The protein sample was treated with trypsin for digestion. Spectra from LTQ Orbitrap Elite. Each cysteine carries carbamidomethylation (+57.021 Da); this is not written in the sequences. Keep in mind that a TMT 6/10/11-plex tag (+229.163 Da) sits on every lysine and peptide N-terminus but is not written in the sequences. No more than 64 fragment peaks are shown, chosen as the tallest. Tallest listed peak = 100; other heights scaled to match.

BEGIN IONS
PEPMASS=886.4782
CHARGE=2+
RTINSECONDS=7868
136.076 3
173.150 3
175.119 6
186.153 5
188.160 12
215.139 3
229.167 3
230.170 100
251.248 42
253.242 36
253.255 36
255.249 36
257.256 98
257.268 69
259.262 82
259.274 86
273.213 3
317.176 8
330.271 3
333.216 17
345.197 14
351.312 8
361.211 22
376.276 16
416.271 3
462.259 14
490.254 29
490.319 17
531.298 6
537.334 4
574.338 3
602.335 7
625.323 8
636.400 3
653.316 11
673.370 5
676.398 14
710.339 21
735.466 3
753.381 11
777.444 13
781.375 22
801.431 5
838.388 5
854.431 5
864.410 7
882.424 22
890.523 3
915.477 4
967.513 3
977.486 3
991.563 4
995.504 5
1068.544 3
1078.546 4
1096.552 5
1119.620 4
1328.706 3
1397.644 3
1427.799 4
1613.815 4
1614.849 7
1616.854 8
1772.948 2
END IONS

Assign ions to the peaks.
136.076 = imm. Y; 230.170 = cleaved tag; 333.216 = a1; 361.211 = b1; 376.276 = y1; 462.259 = a2; 490.254 = b2; 490.319 = y2; 625.323 = a3; 653.316 = b3; 676.398 = y3; 710.339 = b4; 753.381 = a5; 777.444 = y4; 781.375 = b5; 854.431 = a6; 864.410 = b6-H2O; 882.424 = b6; 890.523 = y5; 967.513 = a7; 995.504 = b7; 1078.546 = b8-H2O; 1096.552 = b8

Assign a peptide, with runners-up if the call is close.
MEYGATLTWNK 0.99
Further peaks fit a co-eluting peptide: DVSAAQNIGSILAQR (2+), giving 175.119 = y1; 531.298 = b3; 602.335 = b4; 673.370 = b5; 801.431 = b6; 915.477 = b7; 1427.799 = y14